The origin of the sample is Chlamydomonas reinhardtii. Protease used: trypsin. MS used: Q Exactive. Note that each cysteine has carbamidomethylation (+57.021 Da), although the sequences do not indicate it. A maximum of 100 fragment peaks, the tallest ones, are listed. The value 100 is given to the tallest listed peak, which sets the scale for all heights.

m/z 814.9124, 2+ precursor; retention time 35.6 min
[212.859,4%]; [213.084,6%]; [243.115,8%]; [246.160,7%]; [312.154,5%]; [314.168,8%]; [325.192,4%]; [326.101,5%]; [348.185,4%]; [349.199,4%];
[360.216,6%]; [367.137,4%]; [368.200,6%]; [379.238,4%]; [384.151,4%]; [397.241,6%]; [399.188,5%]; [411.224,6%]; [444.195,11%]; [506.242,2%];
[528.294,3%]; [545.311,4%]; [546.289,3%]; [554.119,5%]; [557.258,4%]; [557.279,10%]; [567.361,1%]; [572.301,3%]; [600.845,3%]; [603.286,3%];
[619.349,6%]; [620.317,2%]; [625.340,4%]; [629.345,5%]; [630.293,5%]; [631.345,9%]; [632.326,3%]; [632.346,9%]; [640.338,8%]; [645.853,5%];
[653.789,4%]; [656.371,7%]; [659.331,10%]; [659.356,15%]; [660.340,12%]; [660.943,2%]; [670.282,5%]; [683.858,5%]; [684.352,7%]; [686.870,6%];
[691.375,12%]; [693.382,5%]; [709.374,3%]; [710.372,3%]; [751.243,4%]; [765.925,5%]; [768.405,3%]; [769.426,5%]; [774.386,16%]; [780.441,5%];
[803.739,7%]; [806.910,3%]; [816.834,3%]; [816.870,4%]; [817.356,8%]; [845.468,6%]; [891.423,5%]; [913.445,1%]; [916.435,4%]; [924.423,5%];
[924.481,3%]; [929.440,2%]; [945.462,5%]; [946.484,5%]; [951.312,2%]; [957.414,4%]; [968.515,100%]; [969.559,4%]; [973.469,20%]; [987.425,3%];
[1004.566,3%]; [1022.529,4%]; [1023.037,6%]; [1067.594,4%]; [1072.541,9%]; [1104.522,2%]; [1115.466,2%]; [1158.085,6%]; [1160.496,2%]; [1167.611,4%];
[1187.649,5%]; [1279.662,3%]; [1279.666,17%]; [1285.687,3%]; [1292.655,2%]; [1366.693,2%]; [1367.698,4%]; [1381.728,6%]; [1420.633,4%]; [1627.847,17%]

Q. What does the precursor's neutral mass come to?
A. 1627.810 Da, which is the difference m/z − 1.00728 multiplied by 2.

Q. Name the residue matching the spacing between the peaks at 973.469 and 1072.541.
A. Here the gap is 99.072, a match for valine (V) with its residue mass of 99.068.

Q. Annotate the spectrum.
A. 246.160 is y_2+ +AR; 659.356 is y_6+; 774.386 is y_7+ +D; 973.469 is y_9+ +AQ; 1072.541 is y_10+ +V; 1381.728 is y_13+ +PVL; 691.375 is y_13++; 444.195 is b_4+; 557.279 is b_5+ +L; 1167.611 is y_11-H2O+; 709.374 is b_7-H2O+

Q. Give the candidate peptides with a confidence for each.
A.
1. CSPVLVAQDAINDAR	very strong

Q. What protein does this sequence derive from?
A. Protein-serine/threonine kinase (CHLRE_05g241750v5, A8I520), residues 223 to 237.

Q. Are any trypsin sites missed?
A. There are none.

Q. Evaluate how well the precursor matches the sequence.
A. Expected m/z 814.9067; deviation +7.0 ppm.